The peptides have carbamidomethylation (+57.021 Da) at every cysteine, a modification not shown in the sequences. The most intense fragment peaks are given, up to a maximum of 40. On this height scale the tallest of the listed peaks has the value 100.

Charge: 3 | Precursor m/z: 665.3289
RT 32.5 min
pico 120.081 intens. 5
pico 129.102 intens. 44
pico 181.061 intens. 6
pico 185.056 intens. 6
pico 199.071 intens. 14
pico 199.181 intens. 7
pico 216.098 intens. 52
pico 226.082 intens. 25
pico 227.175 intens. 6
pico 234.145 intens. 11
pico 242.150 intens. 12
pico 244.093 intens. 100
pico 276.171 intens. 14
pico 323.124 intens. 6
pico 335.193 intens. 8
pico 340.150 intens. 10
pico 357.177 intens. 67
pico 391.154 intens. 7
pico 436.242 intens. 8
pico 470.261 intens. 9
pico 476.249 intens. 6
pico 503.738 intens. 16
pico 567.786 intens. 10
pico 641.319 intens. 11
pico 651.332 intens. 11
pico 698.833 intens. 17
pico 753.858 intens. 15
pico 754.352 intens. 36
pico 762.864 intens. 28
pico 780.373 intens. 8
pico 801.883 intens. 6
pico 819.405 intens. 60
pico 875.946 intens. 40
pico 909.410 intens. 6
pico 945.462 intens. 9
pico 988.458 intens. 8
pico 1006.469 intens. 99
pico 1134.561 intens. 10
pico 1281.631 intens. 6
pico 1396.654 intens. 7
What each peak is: 234.145 y2 +SK; 335.193 y3 +T; 436.242 y4 +T; 651.332 y6 +SQ; 780.373 y7 +E; 909.410 y8 +E; 1006.469 y9 +P; 503.738 y9^2+; 1134.561 y10 +K; 567.786 y10^2+; 1281.631 y11 +F; 641.319 y11^2+; 1396.654 y12 +D; 698.833 y12^2+; 762.864 y13^2+ +Q; 819.405 y14^2+ +L; 875.946 y15^2+ +I; 244.093 b2 +NE; 357.177 b3 +I; 470.261 b4 +L; 129.102 y1-H2O; 988.458 y9-H2O; 753.858 y13-H2O^2+; 754.352 y13-NH3^2+; 226.082 b2-H2O; 340.150 b3-NH3; 216.098 a2; 199.181 internal-IL-CO; 227.175 internal-IL; 242.150 internal-LQ; 276.171 internal-FK; 120.081 imm. F
Sequences that fit:
- NEILQDFKPEESQTTSK: 0.99
Modified residues: none
Precursor mass error: +0.4 ppm
Explained intensity: 93%
Backbone bonds with an ion: 13 of 16

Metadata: The sample: run type: standard. The data were collected using HCD fragmentation. Sample: chemically synthesised peptides.